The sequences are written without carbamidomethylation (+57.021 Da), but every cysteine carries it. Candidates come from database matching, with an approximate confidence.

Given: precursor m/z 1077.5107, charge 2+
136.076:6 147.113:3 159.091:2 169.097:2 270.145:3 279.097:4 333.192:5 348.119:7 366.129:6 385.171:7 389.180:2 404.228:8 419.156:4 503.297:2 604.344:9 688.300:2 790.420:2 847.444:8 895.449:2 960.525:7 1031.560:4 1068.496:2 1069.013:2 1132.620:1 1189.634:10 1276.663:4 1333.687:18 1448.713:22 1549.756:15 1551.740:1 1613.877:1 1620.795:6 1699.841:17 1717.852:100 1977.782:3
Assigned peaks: y1 (147.11), y2 (333.19), y3 (404.23), y4 (503.30), y5 (604.34), y6 (790.42), y7 (847.44), y8 (960.53), y9 (1031.56), y10 (1132.62), y11 (1189.63), y12 (1276.66), y13 (1333.69), y14 (1448.71), y15 (1549.76), y16 (1620.80), y17 (1717.85), b2 (279.10), b3 (366.13), y17-H2O (1699.84), b3-H2O (348.12), b4-H2O (419.16), precursor-H2O^2 (1068.50), internal-AP (169.10), internal-PAT (270.15), internal-PATD (385.17), imm. Y (136.08), imm. W (159.09)
Candidate: YDSAPATDGSGTALGWTVAWK (firm)
Molecular formula: C97H140N24O32
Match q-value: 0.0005
From protein: Streptavidin (P22629)
Location: 84-104
Precursor neutral mass: 2153.007 Da
Stretches of unproven order: Y1-D2

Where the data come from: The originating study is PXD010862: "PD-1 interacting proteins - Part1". Source organism: Mus musculus. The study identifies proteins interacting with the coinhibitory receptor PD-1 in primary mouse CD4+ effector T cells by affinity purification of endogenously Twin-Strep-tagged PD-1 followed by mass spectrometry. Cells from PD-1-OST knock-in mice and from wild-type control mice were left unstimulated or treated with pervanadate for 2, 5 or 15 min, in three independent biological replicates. Conditions of this sample: material: CD4+ effector T cells; extract: Strep-Tactin affinity purification of PD-1 complexes. Digest: trypsin. Data acquired on Orbitrap Fusion Lumos. Where isotope peaks gave a fragment's charge, it was converted to its singly charged m/z.